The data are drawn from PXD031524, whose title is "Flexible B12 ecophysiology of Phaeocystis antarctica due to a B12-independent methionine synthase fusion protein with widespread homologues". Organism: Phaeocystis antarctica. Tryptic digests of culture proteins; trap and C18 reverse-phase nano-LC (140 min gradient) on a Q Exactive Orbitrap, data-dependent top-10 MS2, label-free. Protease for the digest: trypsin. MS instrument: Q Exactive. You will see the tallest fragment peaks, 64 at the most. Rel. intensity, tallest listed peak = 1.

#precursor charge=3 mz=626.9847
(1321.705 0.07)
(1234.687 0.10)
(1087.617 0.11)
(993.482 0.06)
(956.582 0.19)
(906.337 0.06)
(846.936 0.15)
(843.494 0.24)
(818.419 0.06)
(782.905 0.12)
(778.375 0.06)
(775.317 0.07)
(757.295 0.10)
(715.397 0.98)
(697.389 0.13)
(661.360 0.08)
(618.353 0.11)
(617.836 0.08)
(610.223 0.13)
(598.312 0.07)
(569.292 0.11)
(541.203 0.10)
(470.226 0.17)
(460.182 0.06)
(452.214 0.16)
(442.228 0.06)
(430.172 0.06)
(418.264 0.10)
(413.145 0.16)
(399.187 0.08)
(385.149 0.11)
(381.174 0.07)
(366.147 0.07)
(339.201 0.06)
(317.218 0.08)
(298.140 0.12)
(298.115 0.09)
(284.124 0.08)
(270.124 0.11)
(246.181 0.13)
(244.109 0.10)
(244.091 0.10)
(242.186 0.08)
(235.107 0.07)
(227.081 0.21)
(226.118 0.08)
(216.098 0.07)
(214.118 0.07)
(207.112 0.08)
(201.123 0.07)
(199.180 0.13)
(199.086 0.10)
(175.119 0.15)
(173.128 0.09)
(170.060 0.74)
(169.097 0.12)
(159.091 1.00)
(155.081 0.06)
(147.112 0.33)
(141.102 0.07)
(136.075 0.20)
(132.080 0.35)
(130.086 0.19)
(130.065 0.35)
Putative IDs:
* WGADQSFMLKPAETAVK	confident, 99%
Modified residues: none | Monoisotopic mass: 1877.9346 Da | Error: -1.2 ppm | Intensity explained: 59% | Protein match: Biotin carboxylation domain-containing protein (PANT1444_LOCUS3722, A0A7S0E5T0) | Protein's organism: Phaeocystis antarctica | Neutral mass: 1877.932 Da | Residues the ladder does not order: A12-E13
What each peak is:
(1321.705 0.07) = y12
(1234.687 0.10) = y11
(1087.617 0.11) = y10
(993.482 0.06) = ?
(956.582 0.19) = y9
(906.337 0.06) = b8-NH3
(846.936 0.15) = y16(2+)
(843.494 0.24) = y8
(818.419 0.06) = y15(2+)
(782.905 0.12) = y14(2+)
(778.375 0.06) = ?
(775.317 0.07) = ?
(757.295 0.10) = ?
(715.397 0.98) = y7
(697.389 0.13) = y7-H2O
(661.360 0.08) = y12(2+)
(618.353 0.11) = y6
(617.836 0.08) = ?
(610.223 0.13) = ?
(598.312 0.07) = ?
(569.292 0.11) = internal PAETAV
(541.203 0.10) = b5-NH3
(470.226 0.17) = internal PAETA
(460.182 0.06) = ?
(452.214 0.16) = ?
(442.228 0.06) = ?
(430.172 0.06) = b4
(418.264 0.10) = y4
(413.145 0.16) = ?
(399.187 0.08) = internal PAET
(385.149 0.11) = ?
(381.174 0.07) = ?
(366.147 0.07) = internal SFM
(339.201 0.06) = ?
(317.218 0.08) = y3
(298.140 0.12) = internal PAE
(298.115 0.09) = ?
(284.124 0.08) = ?
(270.124 0.11) = ?
(246.181 0.13) = y2
(244.109 0.10) = b2
(244.091 0.10) = internal DQ
(242.186 0.08) = internal LK
(235.107 0.07) = internal SF
(227.081 0.21) = ?
(226.118 0.08) = ?
(216.098 0.07) = internal QS
(214.118 0.07) = ?
(207.112 0.08) = internal SF-CO
(201.123 0.07) = y4-NH3(2+)
(199.180 0.13) = ?
(199.086 0.10) = ?
(175.119 0.15) = ?
(173.128 0.09) = ?
(170.060 0.74) = ?
(169.097 0.12) = internal PA
(159.091 1.00) = immonium W
(155.081 0.06) = ?
(147.112 0.33) = y1
(141.102 0.07) = internal PA-CO
(136.075 0.20) = ?
(132.080 0.35) = ?
(130.086 0.19) = y1-NH3
(130.065 0.35) = ?